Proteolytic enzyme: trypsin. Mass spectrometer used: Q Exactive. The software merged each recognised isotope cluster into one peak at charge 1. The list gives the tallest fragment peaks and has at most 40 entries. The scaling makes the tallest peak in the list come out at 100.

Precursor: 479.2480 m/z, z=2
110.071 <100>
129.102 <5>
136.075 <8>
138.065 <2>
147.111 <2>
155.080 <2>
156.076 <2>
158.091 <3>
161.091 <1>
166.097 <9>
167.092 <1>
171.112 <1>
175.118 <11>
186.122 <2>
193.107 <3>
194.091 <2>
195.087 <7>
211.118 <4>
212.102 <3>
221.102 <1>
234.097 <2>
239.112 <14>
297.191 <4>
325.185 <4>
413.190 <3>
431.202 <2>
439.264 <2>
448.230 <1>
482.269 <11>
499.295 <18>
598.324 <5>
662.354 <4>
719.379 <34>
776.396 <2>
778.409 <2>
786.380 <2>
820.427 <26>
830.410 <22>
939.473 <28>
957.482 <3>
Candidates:
- HTGYPGGIR [secure]
Molecular formula: C42H64N14O12
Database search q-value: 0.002
Neutral mass: 956.481 Da
Residues the ladder does not order: P5-I8
Peak identities:
110.071 <100> "H immonium"
129.102 <5> "?"
136.075 <8> "Y immonium"
138.065 <2> "?"
147.111 <2> "?"
155.080 <2> "internal PG"
156.076 <2> "?"
158.091 <3> "y1-NH3"
161.091 <1> "?"
166.097 <9> "?"
167.092 <1> "?"
171.112 <1> "internal GI"
175.118 <11> "y1"
186.122 <2> "?"
193.107 <3> "?"
194.091 <2> "?"
195.087 <7> "?"
211.118 <4> "a2"
212.102 <3> "internal PGG"
221.102 <1> "b2-H2O"
234.097 <2> "?"
239.112 <14> "b2"
297.191 <4> "?"
325.185 <4> "internal PGGI"
413.190 <3> "?"
431.202 <2> "?"
439.264 <2> "?"
448.230 <1> "?"
482.269 <11> "y5-NH3"
499.295 <18> "y5"
598.324 <5> "?"
662.354 <4> "y6"
719.379 <34> "y7"
776.396 <2> "?"
778.409 <2> "?"
786.380 <2> "?"
820.427 <26> "y8"
830.410 <22> "?"
939.473 <28> "?"
957.482 <3> "parent"